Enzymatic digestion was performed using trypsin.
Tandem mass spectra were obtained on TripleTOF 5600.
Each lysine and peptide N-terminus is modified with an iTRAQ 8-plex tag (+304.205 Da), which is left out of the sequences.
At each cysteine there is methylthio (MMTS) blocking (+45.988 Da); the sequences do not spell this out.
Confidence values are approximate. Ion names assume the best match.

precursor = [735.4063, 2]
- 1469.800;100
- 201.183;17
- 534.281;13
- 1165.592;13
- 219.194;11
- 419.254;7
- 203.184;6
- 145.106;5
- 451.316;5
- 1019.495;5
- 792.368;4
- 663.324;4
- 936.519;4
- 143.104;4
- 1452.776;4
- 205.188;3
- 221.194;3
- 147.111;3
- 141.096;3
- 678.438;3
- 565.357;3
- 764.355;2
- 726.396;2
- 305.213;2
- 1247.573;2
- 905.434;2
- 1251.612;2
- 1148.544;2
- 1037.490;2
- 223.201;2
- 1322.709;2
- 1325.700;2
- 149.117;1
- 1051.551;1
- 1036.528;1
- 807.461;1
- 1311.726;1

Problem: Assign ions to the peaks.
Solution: 305.213 -> tag ion, 419.254 -> b1, 451.316 -> y1, 534.281 -> b2, 565.357 -> y2, 663.324 -> b3, 678.438 -> y3, 726.396 -> precursor-H2O 2+, 792.368 -> b4, 905.434 -> b5, 936.519 -> y5, 1019.495 -> b6, 1051.551 -> y6, 1469.800 -> precursor

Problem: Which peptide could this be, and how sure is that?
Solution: NDEELNK
Est. probability: 99%
Could also be: none in contention

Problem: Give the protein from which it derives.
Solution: Histone H2A type 1-A (H2AC1, Q96QV6), residues 90 to 96 (other genes whose proteins hold it: 12).